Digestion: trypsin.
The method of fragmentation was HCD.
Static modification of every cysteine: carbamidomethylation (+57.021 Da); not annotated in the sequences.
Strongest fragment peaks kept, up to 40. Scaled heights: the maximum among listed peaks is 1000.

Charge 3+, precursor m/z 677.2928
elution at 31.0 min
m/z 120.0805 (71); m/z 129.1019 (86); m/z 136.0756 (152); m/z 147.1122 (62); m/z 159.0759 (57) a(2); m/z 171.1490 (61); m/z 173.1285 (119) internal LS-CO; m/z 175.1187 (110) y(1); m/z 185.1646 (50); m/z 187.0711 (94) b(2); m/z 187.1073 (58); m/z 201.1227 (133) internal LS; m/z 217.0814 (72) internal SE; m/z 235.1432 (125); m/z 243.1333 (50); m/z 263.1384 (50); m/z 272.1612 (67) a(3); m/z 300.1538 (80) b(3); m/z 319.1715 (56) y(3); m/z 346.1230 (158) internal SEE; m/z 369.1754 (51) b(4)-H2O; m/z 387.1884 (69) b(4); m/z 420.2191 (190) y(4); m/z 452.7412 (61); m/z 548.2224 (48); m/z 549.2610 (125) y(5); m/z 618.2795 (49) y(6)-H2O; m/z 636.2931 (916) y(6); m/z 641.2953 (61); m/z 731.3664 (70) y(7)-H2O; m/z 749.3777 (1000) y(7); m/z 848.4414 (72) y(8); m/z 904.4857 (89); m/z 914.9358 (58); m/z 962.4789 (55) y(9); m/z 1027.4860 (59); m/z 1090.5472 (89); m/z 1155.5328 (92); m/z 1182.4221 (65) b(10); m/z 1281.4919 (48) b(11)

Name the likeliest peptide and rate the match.
ADLSEEEM[+15.9949]M[+15.9949]NVISETSGR (prob. 0.99)

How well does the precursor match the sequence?
Since the calculated m/z is 677.2945, the error works out to -2.5 ppm.

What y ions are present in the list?
y1, y3, y4, y5, y6, y7, y8 and y9.

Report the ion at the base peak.
Peak m/z 749.3777 -> y(7): the last 7 residues (ISETSGR), charge 1+.

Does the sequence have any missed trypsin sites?
Missed sites: 0.